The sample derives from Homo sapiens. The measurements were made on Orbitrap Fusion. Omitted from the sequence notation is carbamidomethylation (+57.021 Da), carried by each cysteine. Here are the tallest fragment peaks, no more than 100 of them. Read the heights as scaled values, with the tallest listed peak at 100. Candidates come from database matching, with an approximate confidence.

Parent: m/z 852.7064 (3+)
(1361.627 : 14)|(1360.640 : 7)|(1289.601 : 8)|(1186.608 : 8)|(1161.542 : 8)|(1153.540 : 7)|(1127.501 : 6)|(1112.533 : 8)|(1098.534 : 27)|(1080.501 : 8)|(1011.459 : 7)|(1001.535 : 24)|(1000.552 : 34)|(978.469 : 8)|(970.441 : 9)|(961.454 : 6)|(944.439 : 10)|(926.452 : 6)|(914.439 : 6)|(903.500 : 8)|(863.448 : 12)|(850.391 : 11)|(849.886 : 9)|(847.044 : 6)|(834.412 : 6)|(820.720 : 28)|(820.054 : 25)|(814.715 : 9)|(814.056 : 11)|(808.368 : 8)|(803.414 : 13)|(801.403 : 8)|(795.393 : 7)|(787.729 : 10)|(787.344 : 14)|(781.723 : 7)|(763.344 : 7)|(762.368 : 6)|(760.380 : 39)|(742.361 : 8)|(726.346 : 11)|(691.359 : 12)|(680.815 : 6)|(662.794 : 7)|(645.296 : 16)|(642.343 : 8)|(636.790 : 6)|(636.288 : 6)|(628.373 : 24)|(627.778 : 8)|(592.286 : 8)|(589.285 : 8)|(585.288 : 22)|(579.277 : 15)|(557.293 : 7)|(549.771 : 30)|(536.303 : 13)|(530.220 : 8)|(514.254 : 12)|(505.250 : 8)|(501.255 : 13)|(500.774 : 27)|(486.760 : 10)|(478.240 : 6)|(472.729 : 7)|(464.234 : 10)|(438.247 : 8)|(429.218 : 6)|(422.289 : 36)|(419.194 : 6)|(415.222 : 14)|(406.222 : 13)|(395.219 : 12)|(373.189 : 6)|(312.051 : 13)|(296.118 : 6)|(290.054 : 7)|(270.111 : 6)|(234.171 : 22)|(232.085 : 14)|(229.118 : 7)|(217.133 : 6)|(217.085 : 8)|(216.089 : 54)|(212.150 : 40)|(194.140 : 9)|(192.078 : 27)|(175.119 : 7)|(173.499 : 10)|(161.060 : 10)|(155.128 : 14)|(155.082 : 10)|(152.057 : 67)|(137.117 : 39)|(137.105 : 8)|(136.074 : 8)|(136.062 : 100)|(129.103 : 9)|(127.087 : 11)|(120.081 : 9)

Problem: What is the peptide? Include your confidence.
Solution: K(+8)PGDGEVS(ph)PSTEDAPFQHS(ph)PLGK(+8)
Confidence: 0.98
Next best: none

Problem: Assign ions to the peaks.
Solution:
* 155.128 = y1
* 212.150 = y2
* 422.289 = y4
* 589.285 = y5
* 726.346 = y6
* 1098.534 = y9
* 549.771 = y9^2
* 585.288 = y10^2
* 849.886 = y15^2
* 234.171 = b2
* 406.222 = b4
* 592.286 = b6
* 691.359 = b7
* 137.117 = y1-H2O
* 194.140 = y2-H2O
* 628.373 = y6-H3PO4
* 419.194 = y7-NH3^2
* 903.500 = y8-H3PO4
* 1000.552 = y9-H3PO4
* 500.774 = y9-H3PO4^2
* 536.303 = y10-H3PO4^2
* 1186.608 = y11-H3PO4
* 760.380 = b8-H3PO4
* 429.218 = b9-H3PO4^2
* 472.729 = b10-H3PO4^2
* 1289.601 = b13-H3PO4
* 645.296 = b13-H3PO4^2
* 1360.640 = b14-H3PO4
* 680.815 = b14-H3PO4^2
* 820.054 = precursor-H3PO4^3
* 847.044 = precursor-NH3^3
* 270.111 = int(PGD)
* 373.189 = int(PFQ)
* 530.220 = int(PSTED)
* 120.081 = Imm-F
* 850.391 = y15^2 isotope

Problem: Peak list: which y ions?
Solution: y1, y2, y4, y5, y6, y9, y10 and y15.

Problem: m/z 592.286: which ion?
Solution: m/z 592.286 = b6; the first 6 residues (KPGDGE), charge 1+.

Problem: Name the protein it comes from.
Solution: Germinal-center associated nuclear protein (MCM3AP, O60318), residues 520 to 542.

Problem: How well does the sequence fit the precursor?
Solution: m/z calculated: 852.7057. Resulting error: +0.8 ppm.